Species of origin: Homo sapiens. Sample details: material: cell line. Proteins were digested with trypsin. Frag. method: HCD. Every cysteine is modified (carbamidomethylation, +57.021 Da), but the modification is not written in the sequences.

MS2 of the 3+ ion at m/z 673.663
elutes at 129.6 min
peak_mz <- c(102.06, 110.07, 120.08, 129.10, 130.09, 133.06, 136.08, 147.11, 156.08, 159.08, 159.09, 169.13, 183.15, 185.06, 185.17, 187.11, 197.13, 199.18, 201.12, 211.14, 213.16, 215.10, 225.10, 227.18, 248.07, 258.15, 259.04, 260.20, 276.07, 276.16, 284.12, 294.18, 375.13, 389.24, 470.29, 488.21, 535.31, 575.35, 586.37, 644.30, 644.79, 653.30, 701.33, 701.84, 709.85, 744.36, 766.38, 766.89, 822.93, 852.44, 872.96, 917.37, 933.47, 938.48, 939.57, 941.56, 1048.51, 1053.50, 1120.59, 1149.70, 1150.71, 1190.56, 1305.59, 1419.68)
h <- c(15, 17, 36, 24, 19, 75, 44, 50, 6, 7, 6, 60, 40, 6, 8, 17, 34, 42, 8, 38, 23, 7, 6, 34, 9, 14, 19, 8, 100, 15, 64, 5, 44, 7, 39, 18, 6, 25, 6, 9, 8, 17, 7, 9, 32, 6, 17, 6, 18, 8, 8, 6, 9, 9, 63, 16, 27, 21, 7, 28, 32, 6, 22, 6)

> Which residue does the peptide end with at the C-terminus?
Lysine, i.e. K.

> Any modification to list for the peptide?
Yes, it carries deamidation on N7.

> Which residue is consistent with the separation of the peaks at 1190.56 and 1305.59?
They sit 115.03 apart, and that matches asparagine (N) with deamidation (residue mass 115.03).

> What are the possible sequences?
DCVLIIN[Deamidated]HDTGEYVLEK 0.99

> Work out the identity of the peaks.
147.11	y1 +K
276.16	y2 +E
389.24	y3 +L
938.48	y8
1053.50	y9 +D
1190.56	y10 +H
1305.59	y11 +N[Deamidated]
653.30	y11^2
709.85	y12^2 +I
766.38	y13^2 +I
822.93	y14^2 +L
276.07	b2 +DC
375.13	b3 +V
488.21	b4 +L
129.10	y1-H2O
130.09	y1-NH3
258.15	y2-H2O
644.30	y11-H2O^2
644.79	y11-NH3^2
701.33	y12-NH3^2
248.07	a2
102.06	immonium E
110.07	immonium H
136.08	immonium Y
701.84	y12-NH3^2 iso1

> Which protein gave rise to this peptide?
ELL-associated factor 1 (EAF1, Q96JC9), residues 85 to 101.

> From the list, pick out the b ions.
b2, b3 and b4.